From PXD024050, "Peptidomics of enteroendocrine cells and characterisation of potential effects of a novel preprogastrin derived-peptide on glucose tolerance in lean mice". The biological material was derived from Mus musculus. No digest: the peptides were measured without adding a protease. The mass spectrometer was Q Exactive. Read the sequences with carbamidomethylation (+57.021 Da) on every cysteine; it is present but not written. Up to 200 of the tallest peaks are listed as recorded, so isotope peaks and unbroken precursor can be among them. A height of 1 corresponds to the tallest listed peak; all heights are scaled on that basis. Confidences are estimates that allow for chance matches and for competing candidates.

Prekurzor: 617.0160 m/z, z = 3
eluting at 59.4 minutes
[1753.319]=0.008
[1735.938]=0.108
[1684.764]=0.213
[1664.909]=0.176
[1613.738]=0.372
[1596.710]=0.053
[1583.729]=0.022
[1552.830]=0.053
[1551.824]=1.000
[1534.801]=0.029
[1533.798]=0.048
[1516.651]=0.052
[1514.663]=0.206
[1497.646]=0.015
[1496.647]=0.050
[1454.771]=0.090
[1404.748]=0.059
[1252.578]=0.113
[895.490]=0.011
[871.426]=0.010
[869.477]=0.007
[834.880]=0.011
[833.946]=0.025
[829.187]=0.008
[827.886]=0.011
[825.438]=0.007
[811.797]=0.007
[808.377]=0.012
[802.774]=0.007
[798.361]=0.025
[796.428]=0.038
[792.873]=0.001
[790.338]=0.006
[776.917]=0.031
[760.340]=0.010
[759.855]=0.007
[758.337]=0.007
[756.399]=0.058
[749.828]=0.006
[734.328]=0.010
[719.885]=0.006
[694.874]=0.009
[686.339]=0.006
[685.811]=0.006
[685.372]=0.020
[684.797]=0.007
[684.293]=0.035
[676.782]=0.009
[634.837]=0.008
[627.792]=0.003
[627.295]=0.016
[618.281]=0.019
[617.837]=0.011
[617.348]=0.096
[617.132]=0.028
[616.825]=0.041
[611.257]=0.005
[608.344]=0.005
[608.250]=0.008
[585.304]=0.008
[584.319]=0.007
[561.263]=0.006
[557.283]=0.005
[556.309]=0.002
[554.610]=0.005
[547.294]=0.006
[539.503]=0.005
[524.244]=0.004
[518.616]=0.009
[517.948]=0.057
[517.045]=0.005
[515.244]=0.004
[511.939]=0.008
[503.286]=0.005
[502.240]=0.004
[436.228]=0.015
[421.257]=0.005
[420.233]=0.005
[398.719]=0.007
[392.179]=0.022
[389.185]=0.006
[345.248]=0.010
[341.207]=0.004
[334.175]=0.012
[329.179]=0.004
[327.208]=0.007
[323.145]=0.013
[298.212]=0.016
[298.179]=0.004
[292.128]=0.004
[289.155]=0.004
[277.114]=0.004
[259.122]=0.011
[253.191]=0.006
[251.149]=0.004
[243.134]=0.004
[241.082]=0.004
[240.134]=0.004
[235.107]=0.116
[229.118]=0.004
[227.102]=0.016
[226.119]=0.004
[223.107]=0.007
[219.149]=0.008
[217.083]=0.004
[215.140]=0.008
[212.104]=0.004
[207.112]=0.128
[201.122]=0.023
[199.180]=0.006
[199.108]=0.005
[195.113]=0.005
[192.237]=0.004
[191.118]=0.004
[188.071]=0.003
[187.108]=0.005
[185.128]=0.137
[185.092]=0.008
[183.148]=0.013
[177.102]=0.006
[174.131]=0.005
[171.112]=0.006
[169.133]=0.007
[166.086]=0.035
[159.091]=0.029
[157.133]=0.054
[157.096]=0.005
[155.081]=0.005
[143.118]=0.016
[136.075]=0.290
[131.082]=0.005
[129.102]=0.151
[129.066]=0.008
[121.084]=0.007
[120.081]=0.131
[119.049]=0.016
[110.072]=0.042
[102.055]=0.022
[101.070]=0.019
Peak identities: y1 = 166.086, y3 = 421.257, y4 = 584.319, y5 = 685.372, y6 = 756.399, y7 = 871.426, y10^2 = 634.837, y12 = 1454.771, y13 = 1551.824, y13^3 = 517.948, y14 = 1664.909, y15 = 1735.938, b2 = 185.128, b3 = 298.212, a2 = 157.133, internal PS-28 = 157.096, internal PS = 185.092, internal SV = 187.108, internal ID-28 = 201.122, internal ID = 229.118, Q immonium = 101.070, F immonium = 120.081, Y immonium = 136.075, F immonium M+1 = 121.084, y13 M+1 = 1552.830
Sequences that fit:
1. LALPSVRQIDATYVRF [0.90]
Error: +0.2 ppm
Protein: Protein phosphatase 1 regulatory subunit 7 (Ppp1r7, Q3UM45)
Residues: 346-361
Organism: Mus musculus
Neutral mass: 1848.026 Da